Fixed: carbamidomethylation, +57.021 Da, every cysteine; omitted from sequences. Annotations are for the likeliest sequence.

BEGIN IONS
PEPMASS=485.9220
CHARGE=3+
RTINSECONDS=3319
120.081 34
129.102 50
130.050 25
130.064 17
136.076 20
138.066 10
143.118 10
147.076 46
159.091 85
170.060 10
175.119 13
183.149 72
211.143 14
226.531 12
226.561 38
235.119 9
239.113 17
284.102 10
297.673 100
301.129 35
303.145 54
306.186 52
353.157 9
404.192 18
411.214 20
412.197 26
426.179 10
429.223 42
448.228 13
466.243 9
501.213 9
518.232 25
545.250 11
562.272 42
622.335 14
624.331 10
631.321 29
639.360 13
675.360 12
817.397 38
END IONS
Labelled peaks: [(120.08, "immonium F"), (136.08, "immonium Y"), (159.09, "immonium W"), (303.15, "y2"), (353.16, "internal-NTH"), (404.19, "y3"), (411.21, "b3-H2O"), (412.20, "b3-NH3"), (429.22, "b3"), (466.24, "internal-LNTH"), (501.21, "y4-NH3"), (518.23, "y4"), (622.34, "b5-NH3"), (631.32, "y5"), (639.36, "b5"), (817.40, "y6")]
Call: KYHPIWLNTHF
Confidence: confident, 99%
Elemental formula: C72H98N18O15 | Calculated monoisotopic mass: 1454.7459 Da | Matched intensity: 41% | From protein: L-lysine 2,3-aminomutase (Ferpe_0541, H9UAY6) | Taxon: Fervidobacterium pennivorans | Termini: one end was not made by the enzyme

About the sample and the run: Species: Fervidobacterium pennivorans DSM 9078. Sample conditions: strain: DSM 9078; genome: CP003260. Enzyme: trypsin. MS used: Orbitrap Exploris 480.